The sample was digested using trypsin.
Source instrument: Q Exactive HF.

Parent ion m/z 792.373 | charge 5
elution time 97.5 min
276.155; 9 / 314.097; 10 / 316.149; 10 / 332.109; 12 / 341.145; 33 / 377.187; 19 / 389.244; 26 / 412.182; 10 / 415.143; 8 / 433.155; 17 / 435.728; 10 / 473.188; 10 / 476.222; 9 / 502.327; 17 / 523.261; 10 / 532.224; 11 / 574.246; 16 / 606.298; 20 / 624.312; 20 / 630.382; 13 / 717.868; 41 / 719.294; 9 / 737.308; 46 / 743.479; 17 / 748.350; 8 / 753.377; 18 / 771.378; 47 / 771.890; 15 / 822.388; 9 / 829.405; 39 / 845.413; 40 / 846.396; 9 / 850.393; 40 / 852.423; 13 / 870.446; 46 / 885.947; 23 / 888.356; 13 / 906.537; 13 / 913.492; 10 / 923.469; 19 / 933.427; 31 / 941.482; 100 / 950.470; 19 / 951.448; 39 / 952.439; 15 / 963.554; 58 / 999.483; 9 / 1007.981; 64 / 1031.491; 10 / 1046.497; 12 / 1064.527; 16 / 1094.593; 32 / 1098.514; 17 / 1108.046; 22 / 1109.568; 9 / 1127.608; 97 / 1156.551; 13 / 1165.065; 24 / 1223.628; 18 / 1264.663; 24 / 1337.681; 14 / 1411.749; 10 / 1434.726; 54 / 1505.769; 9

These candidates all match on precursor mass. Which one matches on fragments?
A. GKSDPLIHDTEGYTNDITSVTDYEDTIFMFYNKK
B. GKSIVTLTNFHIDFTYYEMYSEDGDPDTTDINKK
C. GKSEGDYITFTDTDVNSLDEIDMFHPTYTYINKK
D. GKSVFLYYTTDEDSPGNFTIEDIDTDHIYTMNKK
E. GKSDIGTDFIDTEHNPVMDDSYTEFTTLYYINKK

GKSEGDYITFTDTDVNSLDEIDMFHPTYTYINKK, choice C.

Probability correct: 99%
Marked peaks: 941.482 is y15-18(2+) | 1127.608 is y9 | 1007.981 is y16(2+) | 737.308 is b7 | 850.393 is b8 | 951.448 is b9 | 829.405 is y13(2+) | 933.427 is b9-18 | 389.244 is y3 | 1165.065 is y19(2+) | 1264.663 is y10 | 885.947 is y14(2+) | 1108.046 is y18(2+) | 950.470 is y15(2+) | 1098.514 is b10 | 433.155 is int. TDTD | 502.327 is y4 | 1064.527 is y17(2+) | 574.246 is b6 | 771.890 is y12(2+) | 1156.551 is y19-17(2+) | 332.109 is int. DTD | 314.097 is int. DTD-18 | 316.149 is int. TDV | 1411.749 is y11 | 473.188 is int. DEID | 999.483 is y16-17(2+) | 719.294 is b7-18 | 476.222 is b9(2+)
Likely interfering peptide: HGQSITFVAPNEMGYLQIIEK/3 at m/z 792.41, with 276.155 is y2 | 523.261 is b5 | 624.312 is b6 | 630.382 is y5 | 771.378 is b7 | 870.446 is b8 | 963.554 is y8 | 1094.593 is y9 | 1223.628 is y10 | 1337.681 is y11 | 1434.726 is y12 | 1505.769 is y13